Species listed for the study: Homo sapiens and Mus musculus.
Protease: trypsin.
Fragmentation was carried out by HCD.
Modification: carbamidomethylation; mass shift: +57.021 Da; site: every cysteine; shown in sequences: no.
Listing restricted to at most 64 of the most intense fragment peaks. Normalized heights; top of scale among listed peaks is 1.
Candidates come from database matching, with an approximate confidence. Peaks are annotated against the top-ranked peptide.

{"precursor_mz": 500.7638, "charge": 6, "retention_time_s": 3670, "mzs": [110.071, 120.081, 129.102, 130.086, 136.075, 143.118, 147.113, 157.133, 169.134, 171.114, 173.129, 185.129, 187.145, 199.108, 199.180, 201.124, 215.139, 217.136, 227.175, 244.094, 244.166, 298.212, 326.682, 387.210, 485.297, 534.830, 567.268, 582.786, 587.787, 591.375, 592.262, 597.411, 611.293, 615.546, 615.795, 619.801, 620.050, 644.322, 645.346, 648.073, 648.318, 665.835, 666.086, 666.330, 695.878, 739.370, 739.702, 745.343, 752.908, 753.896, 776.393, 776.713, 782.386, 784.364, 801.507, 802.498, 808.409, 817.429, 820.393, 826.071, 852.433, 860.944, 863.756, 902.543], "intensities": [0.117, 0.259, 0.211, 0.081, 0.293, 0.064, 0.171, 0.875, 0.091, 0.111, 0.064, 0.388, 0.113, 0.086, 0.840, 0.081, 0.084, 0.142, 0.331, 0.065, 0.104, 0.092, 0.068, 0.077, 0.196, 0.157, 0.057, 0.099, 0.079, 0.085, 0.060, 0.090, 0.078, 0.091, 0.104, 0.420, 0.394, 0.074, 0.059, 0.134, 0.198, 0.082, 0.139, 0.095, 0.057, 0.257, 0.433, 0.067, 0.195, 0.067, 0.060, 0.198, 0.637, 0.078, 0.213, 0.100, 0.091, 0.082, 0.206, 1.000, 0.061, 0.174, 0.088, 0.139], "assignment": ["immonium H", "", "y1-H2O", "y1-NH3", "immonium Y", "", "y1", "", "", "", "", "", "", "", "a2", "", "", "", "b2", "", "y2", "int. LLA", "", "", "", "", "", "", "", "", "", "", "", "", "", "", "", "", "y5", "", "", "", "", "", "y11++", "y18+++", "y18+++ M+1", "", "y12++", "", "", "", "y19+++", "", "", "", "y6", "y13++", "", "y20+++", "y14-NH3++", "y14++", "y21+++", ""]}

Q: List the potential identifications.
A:
#1 LLLAIMESRHDSENAERILYNMRPK	high

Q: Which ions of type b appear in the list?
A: b2.